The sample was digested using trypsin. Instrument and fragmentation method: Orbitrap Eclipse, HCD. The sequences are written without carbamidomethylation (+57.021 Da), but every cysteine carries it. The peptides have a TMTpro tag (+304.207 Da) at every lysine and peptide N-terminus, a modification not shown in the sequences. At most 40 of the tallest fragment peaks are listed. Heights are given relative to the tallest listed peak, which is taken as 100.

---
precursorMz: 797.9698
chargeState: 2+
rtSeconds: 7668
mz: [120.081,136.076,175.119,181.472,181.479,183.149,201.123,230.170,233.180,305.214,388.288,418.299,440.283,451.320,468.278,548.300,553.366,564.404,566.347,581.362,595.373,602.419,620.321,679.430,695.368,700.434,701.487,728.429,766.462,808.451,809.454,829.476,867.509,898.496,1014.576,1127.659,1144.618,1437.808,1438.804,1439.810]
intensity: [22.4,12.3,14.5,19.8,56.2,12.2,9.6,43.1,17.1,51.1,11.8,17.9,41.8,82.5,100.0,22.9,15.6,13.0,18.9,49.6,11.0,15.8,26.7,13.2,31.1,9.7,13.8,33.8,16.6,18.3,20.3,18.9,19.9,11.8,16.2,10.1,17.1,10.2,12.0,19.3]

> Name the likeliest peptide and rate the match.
{"YIFTSLDK": "secure, 99%"}

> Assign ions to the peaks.
b1+: 468.278
y1+: 451.320
whole tag: 305.214
b2+: 581.362
a1+: 440.283
b3+: 728.429
immonium F: 120.081
y5+: 867.509
y2+: 566.347
b4+: 829.476
b7+: 1144.618
y4+: 766.462
y6+: 1014.576
a2+: 553.366
y3+: 679.430
immonium Y: 136.076
b5-H2O+: 898.496
y7+: 1127.659
a3+: 700.434
int(SL): 201.123

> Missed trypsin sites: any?
No, none.

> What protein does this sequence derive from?
Rho guanine nucleotide exchange factor 2 (Arhgef2, Q60875, Mus musculus), residues 511 to 518.